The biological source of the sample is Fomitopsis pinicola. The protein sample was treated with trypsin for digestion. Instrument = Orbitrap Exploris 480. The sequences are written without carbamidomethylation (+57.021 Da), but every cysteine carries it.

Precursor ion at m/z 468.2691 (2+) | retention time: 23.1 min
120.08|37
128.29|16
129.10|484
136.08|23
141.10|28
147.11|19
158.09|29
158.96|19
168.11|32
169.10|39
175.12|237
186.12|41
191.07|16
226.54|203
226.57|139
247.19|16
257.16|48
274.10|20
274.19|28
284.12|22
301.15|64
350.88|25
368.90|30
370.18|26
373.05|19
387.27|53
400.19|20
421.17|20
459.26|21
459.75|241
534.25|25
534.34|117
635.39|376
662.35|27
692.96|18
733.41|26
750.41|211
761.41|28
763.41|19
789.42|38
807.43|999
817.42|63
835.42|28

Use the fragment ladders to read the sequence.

The uncharged mass of the precursor at m/z 468.2691 (2+) is 934.524 Da.

For the y series, read from the C-terminus and start from water plus a proton (19.018):
y1 175.12: +156.10 = R
y2 274.19: +99.07 = V
y3 387.27: +113.08 = L/I
y4 534.34: +147.07 = F
y5 635.39: +101.05 = T
y6 750.41: +115.02 = D
y7 807.43: +57.02 = G
Beyond the last y ion, up to the whole peptide (MH+): 128.10 = K

b-ion series, N-terminus onward, starting at 1.007 (a proton):
b2 186.12: +185.11 = a gap, perhaps G + K
b3 301.15: +115.03 = D
b ion 662.35: +361.20 = a gap that this step does not resolve
b ion 761.41: +99.06 = V
Final b -> MH+ less water: 156.11 = R

Spectrum assigned to KGDTFLVR (calc. 934.524 Da). Note that the steps do not separate L from I.

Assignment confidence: 0.99
Marked peaks:
y1: 175.12
y2: 274.19
y3: 387.27
y4: 534.34
y5: 635.39
y6: 750.41
y7: 807.43
b2: 186.12
b3: 301.15
b6: 662.35
b7: 761.41
y1-17: 158.09
y2-17: 257.16
y7-18: 789.42
b2-18: 168.11
b2-17: 169.10
b3-17: 284.12
parent-18(2+): 459.26
parent-17(2+): 459.75
internal GDT: 274.10
internal GDTF: 421.17
immonium F: 120.08